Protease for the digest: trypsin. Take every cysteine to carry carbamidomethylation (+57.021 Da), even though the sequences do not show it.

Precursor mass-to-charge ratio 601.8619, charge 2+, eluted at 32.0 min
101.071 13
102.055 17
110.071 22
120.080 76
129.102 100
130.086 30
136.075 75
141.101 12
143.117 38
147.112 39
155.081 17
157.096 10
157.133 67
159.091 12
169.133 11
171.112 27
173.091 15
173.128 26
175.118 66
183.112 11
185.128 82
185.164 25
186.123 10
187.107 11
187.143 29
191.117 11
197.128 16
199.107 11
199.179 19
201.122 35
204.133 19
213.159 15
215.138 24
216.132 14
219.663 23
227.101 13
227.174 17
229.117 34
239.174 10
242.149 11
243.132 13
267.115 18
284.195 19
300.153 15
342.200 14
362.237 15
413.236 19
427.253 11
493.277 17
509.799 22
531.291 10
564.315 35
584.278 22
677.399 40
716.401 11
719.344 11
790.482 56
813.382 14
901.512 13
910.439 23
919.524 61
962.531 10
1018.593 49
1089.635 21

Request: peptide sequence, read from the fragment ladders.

The precursor appears at m/z 601.8619 with charge 2+; its neutral mass is 1201.709 Da.

y ladder, starting at 19.018 for water plus a proton, read from the C-terminus:
y1 147.112: +128.094 = K
y3 362.237: +215.125 = a gap consistent with K + S
y4 493.277: +131.040 = M
y5 564.315: +71.038 = A
y6 677.399: +113.084 = L/I
y7 790.482: +113.083 = L/I
y8 919.524: +129.042 = E
y9 1018.593: +99.069 = V
y10 1089.635: +71.042 = A
Gap between the last y ion and the whole peptide (MH+): 113.08 = L/I

With a proton (1.007) as the starting point, the b ladder from the N-terminus reads:
b2 185.128: +184.121 = a gap consistent with A + L/I
b3 284.195: +99.067 = V
b4 413.236: +129.041 = E

Partial sequence: LAVELLAM(215.125 Da)K. Each L may be isoleucine.

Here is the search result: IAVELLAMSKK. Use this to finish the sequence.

215.125: SK, 215.127 by calculation
Total: 1201.710 Da calculated, 1201.709 Da from the precursor.

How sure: confident, 99%
Fragment ions: 102.055 -> imm. E | 129.102 -> y1-H2O | 130.086 -> y1-NH3 | 147.112 -> y1 | 157.133 -> a2 | 185.128 -> b2 | 284.195 -> b3 | 300.153 -> int(AVE) | 342.200 -> int(VEL) | 362.237 -> y3 | 413.236 -> b4 | 427.253 -> int(ELLA) | 493.277 -> y4 | 509.799 -> y9^2 | 564.315 -> y5 | 677.399 -> y6 | 790.482 -> y7 | 901.512 -> y8-H2O | 919.524 -> y8 | 1018.593 -> y9 | 1089.635 -> y10